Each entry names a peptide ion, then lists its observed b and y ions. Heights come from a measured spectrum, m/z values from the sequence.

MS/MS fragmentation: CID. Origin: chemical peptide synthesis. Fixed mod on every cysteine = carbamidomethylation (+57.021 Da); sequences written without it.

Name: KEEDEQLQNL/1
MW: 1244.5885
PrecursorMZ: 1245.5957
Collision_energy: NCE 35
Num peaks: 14
374.203 2 y(3)
387.187 2 b(3)
487.287 3 y(4)
502.214 12 b(4)
615.346 14 y(5)
631.257 14 b(5)
744.389 14 y(6)
759.316 25 b(6)
859.416 3 y(7)
872.400 78 b(7)
988.458 3 y(8)
1000.458 100 b(8)
1114.501 75 b(9)
1117.501 5 y(9)

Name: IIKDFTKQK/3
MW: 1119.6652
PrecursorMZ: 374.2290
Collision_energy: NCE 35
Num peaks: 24
138.089 1 y(2)++
147.113 9 y(1)
178.139 1 b(3)++
202.137 2 y(3)++
227.175 12 b(2)
235.652 1 b(4)++
252.661 1 y(4)++
275.171 4 y(2)
309.186 1 b(5)++
326.195 44 y(5)++
355.270 3 b(3)
383.708 3 y(6)++
403.266 5 y(3)
447.756 100 y(7)++
470.297 19 b(4)
487.787 15 b(8)++
504.298 91 y(8)++
504.314 91 y(4)
617.366 2 b(5)
651.382 3 y(5)
718.413 1 b(6)
766.409 9 y(6)
846.508 1 b(7)
894.504 1 y(7)

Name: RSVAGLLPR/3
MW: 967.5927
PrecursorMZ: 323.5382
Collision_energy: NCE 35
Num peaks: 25
136.589 2 y(2)++
172.108 1 b(3)++
175.119 12 y(1)
193.132 12 y(3)++
207.627 7 b(4)++
236.137 4 b(5)++
244.140 2 b(2)
249.674 11 y(4)++
272.172 54 y(2)
278.184 30 y(5)++
292.679 51 b(6)++
313.703 19 y(6)++
343.209 11 b(3)
349.221 100 b(7)++
363.237 1 y(7)++
385.256 80 y(3)
397.748 2 b(8)++
406.753 1 y(8)++
414.246 17 b(4)
471.267 37 b(5)
498.340 4 y(4)
555.361 7 y(5)
584.352 36 b(6)
626.398 1 y(6)
697.436 1 b(7)

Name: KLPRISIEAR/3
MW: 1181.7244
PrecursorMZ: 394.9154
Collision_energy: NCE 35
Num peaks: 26
170.123 1 b(3)++
175.119 1 y(1)
188.103 1 y(3)++
242.186 1 b(2)
244.645 1 y(4)++
246.156 8 y(2)
248.174 1 b(4)++
288.161 1 y(5)++
304.716 1 b(5)++
339.239 1 b(3)
348.232 1 b(6)++
375.199 1 y(3)
404.774 1 b(7)++
422.754 1 y(7)++
469.295 5 b(8)++
471.280 100 y(8)++
488.283 1 y(4)
495.340 1 b(4)
504.814 1 b(9)++
527.822 21 y(9)++
575.315 1 y(5)
608.424 1 b(5)
688.399 1 y(6)
695.456 1 b(6)
808.540 1 b(7)
844.500 1 y(7)

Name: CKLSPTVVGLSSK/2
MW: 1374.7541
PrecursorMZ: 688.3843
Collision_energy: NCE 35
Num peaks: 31
234.145 2 y(2)
289.133 19 b(2)
321.177 8 y(3)
344.178 1 b(6)++
345.213 1 y(7)++
395.737 1 y(8)++
402.217 34 b(3)
434.261 1 y(4)
443.247 2 b(8)++
444.263 4 y(9)++
489.249 30 b(4)
491.282 18 y(5)
528.299 1 b(10)++
544.322 2 y(11)++
571.816 1 b(11)++
586.302 2 b(5)
590.351 17 y(6)
608.369 11 y(12)++
615.332 2 b(12)++
689.419 1 y(7)
786.418 8 b(7)
790.467 3 y(8)
885.486 12 b(8)
887.520 93 y(9)
942.508 2 b(9)
974.552 100 y(10)
1055.592 9 b(10)
1087.636 80 y(11)
1142.624 4 b(11)
1215.731 1 y(12)
1229.656 6 b(12)

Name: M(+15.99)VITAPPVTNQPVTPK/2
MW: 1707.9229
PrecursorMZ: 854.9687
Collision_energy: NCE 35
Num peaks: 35
244.166 1 y(2)
247.111 1 b(2)
345.213 1 y(3)
360.195 6 b(3)
442.745 1 y(8)++
444.282 1 y(4)
461.243 2 b(4)
492.280 1 y(9)++
532.280 17 b(5)
540.806 1 y(10)++
541.334 4 y(5)
589.332 10 y(11)++
624.851 1 y(12)++
629.333 1 b(6)
669.393 1 y(6)
675.375 1 y(13)++
726.385 1 b(7)
731.917 5 y(14)++
781.451 1 y(15)++
783.436 1 y(7)
825.454 2 b(8)
884.484 3 y(8)
926.502 1 b(9)
983.552 1 y(9)
1040.544 1 b(10)
1080.605 3 y(10)
1168.603 3 b(11)
1177.658 100 y(11)
1248.695 7 y(12)
1349.742 11 y(13)
1364.724 2 b(13)
1462.826 2 y(14)
1465.772 4 b(14)
1561.895 1 y(15)
1562.825 1 b(15)

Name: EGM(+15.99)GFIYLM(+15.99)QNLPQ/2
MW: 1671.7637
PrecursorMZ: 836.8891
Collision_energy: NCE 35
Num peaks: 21
244.129 17 y(2)
334.107 1 b(3)
357.213 3 y(3)
391.128 1 b(4)
471.256 1 y(4)
538.197 4 b(5)
599.315 7 y(5)
651.281 20 b(6)
746.350 16 y(6)
814.344 16 b(7)
859.434 14 y(7)
927.428 14 b(8)
1022.498 37 y(8)
1074.464 11 b(9)
1135.582 7 y(9)
1202.522 4 b(10)
1282.650 1 y(10)
1316.565 6 b(11)
1339.672 1 y(11)
1429.649 100 b(12)
1526.702 1 b(13)

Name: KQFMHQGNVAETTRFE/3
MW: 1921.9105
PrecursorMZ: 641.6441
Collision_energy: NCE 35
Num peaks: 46
202.618 1 b(3)++
226.119 1 y(3)++
257.161 2 b(2)
268.138 1 b(4)++
295.129 5 y(2)
327.166 1 y(5)++
391.688 1 y(6)++
400.697 7 b(6)++
404.229 2 b(3)
427.206 1 y(7)++
429.208 6 b(7)++
451.230 6 y(3)
476.740 1 y(8)++
486.229 20 b(8)++
533.762 3 y(9)++
535.764 62 b(9)++
552.278 17 y(4)
562.273 3 y(10)++
571.282 32 b(10)++
626.302 10 y(11)++
653.325 42 y(5)
672.329 24 b(5)
686.327 8 b(12)++
694.831 19 y(12)++
736.851 4 b(13)++
760.352 8 y(13)++
782.368 70 y(6)
800.387 5 b(6)
814.902 12 b(14)++
833.886 30 y(14)++
853.405 100 y(7)
857.409 3 b(7)
888.436 31 b(15)++
897.915 55 y(15)++
952.473 11 y(8)
971.452 3 b(8)
1066.516 5 y(9)
1070.520 2 b(9)
1123.538 10 y(10)
1141.557 1 b(10)
1251.596 2 y(11)
1270.600 1 b(11)
1371.647 1 b(12)
1388.655 1 y(12)
1472.695 1 b(13)
1519.696 1 y(13)

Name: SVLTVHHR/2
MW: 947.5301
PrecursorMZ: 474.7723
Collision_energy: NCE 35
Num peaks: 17
175.119 15 y(1)
187.108 22 b(2)
274.656 3 y(4)++
300.192 9 b(3)
312.178 28 y(2)
325.180 22 y(5)++
381.722 100 y(6)++
401.239 15 b(4)
431.256 17 y(7)++
449.237 46 y(3)
500.308 2 b(5)
548.305 26 y(4)
637.367 13 b(6)
649.353 42 y(5)
762.437 31 y(6)
774.426 11 b(7)
861.505 3 y(7)